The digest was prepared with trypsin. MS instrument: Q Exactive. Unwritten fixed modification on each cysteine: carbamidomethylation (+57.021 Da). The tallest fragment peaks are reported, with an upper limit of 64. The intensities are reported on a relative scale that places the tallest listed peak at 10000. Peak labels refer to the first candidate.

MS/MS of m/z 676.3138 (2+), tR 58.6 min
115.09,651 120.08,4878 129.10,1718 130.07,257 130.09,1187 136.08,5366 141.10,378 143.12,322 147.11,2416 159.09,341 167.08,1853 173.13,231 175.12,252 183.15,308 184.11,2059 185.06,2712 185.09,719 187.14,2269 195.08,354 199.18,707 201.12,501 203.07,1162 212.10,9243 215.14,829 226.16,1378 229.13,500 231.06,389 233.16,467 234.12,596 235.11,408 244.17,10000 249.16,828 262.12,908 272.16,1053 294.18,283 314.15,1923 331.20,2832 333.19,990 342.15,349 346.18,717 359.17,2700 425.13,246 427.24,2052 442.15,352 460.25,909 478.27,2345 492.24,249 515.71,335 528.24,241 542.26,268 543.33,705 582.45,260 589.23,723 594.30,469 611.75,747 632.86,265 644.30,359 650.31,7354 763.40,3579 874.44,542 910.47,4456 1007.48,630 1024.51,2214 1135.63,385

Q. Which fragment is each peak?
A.
- 147.11: y1
- 244.17: y2
- 331.20: y3
- 478.27: y4
- 650.31: y6
- 763.40: y7
- 910.47: y8
- 1024.51: y9
- 231.06: b2
- 442.15: b4
- 589.23: b5
- 129.10: y1-18
- 130.09: y1-17
- 226.16: y2-18
- 460.25: y4-18
- 1007.48: y9-17
- 425.13: b4-17
- 203.07: a2
- 167.08: int SP-18
- 184.11: int PN-28
- 185.09: int SP
- 212.10: int PN
- 234.12: int NF-28
- 235.11: int FS
- 262.12: int NF
- 359.17: int PNF
- 120.08: Imm-F

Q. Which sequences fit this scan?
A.
  DDPNFLGDFSPK (99%)

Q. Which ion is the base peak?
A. The ion y2 gives the peak at m/z 244.17; it corresponds to the last 2 residues (PK), charge 1+.

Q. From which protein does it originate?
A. Lipoprotein (TPE_2738, S5ZXH5, Treponema pedis), residues 28 to 39.